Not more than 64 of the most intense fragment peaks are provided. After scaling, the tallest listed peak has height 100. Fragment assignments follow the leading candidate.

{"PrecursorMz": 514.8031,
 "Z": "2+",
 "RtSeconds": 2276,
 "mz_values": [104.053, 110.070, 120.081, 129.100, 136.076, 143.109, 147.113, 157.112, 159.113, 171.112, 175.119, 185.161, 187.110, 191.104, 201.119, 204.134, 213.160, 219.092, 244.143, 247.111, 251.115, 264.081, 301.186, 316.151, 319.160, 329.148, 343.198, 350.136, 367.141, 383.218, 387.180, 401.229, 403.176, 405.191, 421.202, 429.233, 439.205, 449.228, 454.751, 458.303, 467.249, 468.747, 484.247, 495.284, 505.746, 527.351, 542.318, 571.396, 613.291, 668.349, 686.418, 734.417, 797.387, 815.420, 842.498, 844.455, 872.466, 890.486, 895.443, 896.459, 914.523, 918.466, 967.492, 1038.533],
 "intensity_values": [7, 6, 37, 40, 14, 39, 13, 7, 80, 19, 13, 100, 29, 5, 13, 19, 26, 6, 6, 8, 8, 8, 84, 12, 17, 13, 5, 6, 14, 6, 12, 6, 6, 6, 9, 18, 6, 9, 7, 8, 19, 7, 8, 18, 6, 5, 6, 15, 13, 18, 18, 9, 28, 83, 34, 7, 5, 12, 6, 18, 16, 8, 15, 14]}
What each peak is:
| m/z | ion |
|---|---|
| 301.186 | y3 |
| 159.113 | a2 |
| 129.100 | y1-H2O |
| 842.498 | y8 |
| 187.110 | b2 |
| 204.134 | y2 |
| 429.233 | int. SDLL |
| 147.113 | y1 |
| 316.151 | int. SDL |
| 527.351 | y5 |
Top hit: SVSDLLIPGK [98%]
Molecular formula: C46H81N11O15 | Monoisotopic mass: 1027.5914 Da | Precursor mass error: +0.3 ppm | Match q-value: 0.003

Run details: Digested with trypsin.